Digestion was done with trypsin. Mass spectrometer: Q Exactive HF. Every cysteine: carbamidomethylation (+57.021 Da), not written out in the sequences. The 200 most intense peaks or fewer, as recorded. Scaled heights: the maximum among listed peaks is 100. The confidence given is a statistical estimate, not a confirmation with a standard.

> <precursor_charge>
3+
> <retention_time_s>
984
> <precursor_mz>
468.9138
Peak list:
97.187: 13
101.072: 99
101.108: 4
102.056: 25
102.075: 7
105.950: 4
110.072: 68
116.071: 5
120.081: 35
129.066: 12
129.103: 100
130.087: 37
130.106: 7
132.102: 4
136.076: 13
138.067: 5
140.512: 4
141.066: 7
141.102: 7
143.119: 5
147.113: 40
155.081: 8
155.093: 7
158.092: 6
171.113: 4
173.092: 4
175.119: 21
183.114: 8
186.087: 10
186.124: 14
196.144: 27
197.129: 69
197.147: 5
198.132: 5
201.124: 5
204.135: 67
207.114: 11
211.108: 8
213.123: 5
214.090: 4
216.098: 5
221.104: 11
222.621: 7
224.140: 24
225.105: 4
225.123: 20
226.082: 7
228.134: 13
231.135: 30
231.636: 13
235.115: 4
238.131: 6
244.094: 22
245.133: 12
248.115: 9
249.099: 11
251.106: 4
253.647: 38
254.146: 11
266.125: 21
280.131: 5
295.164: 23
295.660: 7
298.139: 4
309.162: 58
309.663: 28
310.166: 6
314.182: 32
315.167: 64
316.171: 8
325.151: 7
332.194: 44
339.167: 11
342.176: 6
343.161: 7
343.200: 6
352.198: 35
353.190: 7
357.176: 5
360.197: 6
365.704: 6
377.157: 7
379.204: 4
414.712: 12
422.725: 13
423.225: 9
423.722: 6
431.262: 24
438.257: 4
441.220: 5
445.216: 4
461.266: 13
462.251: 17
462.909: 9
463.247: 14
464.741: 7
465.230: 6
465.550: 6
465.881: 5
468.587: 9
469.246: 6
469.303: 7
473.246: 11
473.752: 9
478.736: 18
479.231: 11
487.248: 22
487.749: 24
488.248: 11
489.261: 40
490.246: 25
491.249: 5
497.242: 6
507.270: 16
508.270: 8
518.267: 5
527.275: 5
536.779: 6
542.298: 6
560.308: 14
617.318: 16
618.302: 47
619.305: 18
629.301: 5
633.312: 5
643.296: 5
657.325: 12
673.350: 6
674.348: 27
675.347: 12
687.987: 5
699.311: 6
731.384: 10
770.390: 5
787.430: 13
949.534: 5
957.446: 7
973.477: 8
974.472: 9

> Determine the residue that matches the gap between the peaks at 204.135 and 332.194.
It works out to 128.059, which fits glutamine (Q) (residue mass 128.059).

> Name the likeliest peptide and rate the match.
1. (-17.03)-QLQHQLNEVQGK (prob. 99%)

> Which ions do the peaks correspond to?
147.11 (y1) | 204.14 (y2) | 332.19 (y3) | 431.26 (y4) | 560.31 (y5) | 674.35 (y6) | 787.43 (y7) | 225.12 (b2) | 490.25 (b4) | 618.30 (b5) | 731.38 (b6) | 974.47 (b8) | 129.10 (y1-H2O) | 130.09 (y1-NH3) | 186.12 (y2-H2O) | 314.18 (y3-H2O) | 315.17 (y3-NH3) | 542.30 (y5-H2O) | 657.33 (y6-NH3) | 518.27 (y9-NH3++) | 207.11 (b2-H2O) | 957.45 (b8-NH3) | 478.74 (b8-H2O++) | 479.23 (b8-NH3++) | 197.13 (a2) | 462.25 (a4) | 462.91 (precursor-H2O+++) | 325.15 (int NEV-H2O) | 339.17 (int LNE-H2O) | 343.16 (int NEV) | 357.18 (int LNE) | 507.27 (int LQHQ) | 101.07 (imm Q) | 101.11 (imm K) | 102.06 (imm E) | 110.07 (imm H) | 102.08 (imm Q isotope) | 130.11 (y1-H2O isotope) | 198.13 (a2 isotope) | 316.17 (y3-NH3 isotope) | 463.25 (precursor-H2O+++ isotope) | 491.25 (b4 isotope) | 508.27 (int LQHQ isotope) | 619.31 (b5 isotope) | 675.35 (y6 isotope)

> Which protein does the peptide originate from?
Myosin heavy chain isoform L (Mhc, A0A1B1NJ80, Locusta migratoria), residues 1258 to 1269.

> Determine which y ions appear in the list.
y1, y2, y3, y4, y5, y6 and y7.

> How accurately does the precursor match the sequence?
From the calculated m/z, 468.9125, an error of +2.7 ppm follows.